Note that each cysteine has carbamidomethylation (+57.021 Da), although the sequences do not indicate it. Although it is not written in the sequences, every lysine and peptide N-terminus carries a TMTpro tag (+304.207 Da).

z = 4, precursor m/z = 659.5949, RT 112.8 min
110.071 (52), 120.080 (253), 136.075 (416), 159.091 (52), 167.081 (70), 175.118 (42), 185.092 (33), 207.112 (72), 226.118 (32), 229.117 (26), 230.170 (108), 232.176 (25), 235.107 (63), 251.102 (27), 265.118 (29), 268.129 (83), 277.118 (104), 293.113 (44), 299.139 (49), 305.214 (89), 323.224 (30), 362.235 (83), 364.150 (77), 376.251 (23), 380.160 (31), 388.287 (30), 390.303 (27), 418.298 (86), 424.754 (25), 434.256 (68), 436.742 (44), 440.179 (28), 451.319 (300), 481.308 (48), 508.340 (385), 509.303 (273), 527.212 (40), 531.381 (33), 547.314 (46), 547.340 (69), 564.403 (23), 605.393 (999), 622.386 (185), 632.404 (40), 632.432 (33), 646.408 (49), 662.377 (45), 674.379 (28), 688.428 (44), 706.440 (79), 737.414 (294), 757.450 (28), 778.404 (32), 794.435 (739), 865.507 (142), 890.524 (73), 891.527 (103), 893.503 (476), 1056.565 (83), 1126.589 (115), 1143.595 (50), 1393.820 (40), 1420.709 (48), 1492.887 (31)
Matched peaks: 451.32: y1 +K; 508.34: y2 +G; 605.39: y3 +P; 706.44: y4 +T; 890.52: y6 +PS; 362.24: b1 +G; 509.30: b2 +F; 622.39: b3 +L; 737.41: b4 +D; 794.44: b5 +G; 893.50: b6 +V; 1056.57: b7 +Y; 1143.60: b8 +S; 688.43: y4-H2O; 481.31: a2; 865.51: a6; 167.08: internal-PS-H2O; 185.09: internal-PS; 207.11: internal-SF-CO; 229.12: internal-LD; 235.11: internal-SF; 251.10: internal-YS; 265.12: internal-EY-CO; 277.12: internal-FE; 293.11: internal-EY; 364.15: internal-SFE; 440.18: internal-FEY; 527.21: internal-YSFE; 120.08: imm F; 136.08: imm Y; 305.21: tag ion
Candidates:
  GFLDGVYSFEYYPSTPGK | 99%
PTMs: only the fixed ones
Precursor error: +0.1 ppm
Explained intensity: 78%
Bonds covered: 13 of 17
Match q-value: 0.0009
Protein: Filamin-B (Flnb, Q80X90)
Location: 505-522
Species: Mus musculus
Measured neutral mass: 2634.350 Da
Order not fixed by the main ion series: F9-Y12, P13-S14

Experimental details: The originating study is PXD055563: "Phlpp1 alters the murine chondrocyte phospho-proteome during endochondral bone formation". organism=Mus musculus. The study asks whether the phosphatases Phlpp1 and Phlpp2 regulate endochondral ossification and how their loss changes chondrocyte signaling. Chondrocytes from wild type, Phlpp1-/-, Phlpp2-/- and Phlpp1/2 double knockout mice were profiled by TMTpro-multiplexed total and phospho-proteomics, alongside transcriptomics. For digestion, trypsin was used. MS instrument: Orbitrap Fusion Lumos.